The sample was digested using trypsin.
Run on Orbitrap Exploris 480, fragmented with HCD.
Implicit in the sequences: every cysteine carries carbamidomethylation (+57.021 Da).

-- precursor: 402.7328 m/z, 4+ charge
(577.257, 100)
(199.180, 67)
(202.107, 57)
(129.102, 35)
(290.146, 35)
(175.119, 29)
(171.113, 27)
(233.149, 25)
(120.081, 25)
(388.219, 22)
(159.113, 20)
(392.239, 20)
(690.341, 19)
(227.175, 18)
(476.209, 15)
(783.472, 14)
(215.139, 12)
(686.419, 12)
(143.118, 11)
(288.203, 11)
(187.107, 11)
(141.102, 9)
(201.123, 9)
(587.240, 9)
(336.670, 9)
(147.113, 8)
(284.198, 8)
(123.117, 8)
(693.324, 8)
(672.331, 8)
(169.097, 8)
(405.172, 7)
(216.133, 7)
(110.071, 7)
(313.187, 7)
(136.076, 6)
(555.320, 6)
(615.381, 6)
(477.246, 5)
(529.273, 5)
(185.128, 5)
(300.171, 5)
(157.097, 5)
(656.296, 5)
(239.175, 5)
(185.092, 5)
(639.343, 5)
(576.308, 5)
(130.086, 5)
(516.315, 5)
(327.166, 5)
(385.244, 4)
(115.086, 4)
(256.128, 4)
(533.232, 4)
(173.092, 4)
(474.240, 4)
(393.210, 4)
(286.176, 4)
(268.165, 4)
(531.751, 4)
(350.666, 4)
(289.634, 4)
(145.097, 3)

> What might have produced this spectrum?
VSPSKPASAPAVKPGSK (high)

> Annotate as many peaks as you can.
147.113 is y1, 388.219 is y4, 516.315 is y5, 615.381 is y6, 686.419 is y7, 783.472 is y8, 392.239 is y8++, 555.320 is y12++, 187.107 is b2, 129.102 is y1-H2O, 130.086 is y1-NH3, 216.133 is y2-H2O, 169.097 is b2-H2O, 159.113 is a2

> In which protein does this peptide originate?
Microtubule-associated protein 4 (MAP4, P36225), residues 733 to 749.